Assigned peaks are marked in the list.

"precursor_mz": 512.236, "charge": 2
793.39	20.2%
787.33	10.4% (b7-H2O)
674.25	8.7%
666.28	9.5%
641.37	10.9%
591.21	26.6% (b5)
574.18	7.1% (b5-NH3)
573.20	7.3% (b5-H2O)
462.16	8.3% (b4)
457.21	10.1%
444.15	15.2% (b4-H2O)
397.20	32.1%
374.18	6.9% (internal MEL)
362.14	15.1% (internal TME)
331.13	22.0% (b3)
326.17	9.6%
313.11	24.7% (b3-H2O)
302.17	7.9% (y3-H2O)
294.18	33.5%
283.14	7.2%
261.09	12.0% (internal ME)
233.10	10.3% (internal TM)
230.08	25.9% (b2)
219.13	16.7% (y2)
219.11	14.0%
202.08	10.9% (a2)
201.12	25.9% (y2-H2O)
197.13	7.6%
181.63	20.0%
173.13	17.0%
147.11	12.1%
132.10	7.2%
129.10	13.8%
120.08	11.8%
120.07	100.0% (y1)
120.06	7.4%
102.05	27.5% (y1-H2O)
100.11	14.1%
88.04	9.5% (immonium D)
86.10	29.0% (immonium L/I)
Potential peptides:
  NDTMELTVT (99%)
PTMs: none
Formula: C41H70N10O18S
Backbone bonds with an ion: 6 of 8
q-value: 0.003
Protein's organism: Arabidopsis thaliana
Precursor neutral mass: 1022.457 Da

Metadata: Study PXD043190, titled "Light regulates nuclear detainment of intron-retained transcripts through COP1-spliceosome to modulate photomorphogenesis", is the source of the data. The analysed material came from Arabidopsis thaliana. The proteins had been digested by trypsin. Fragmentation was carried out by HCD, with Orbitrap Fusion as the instrument.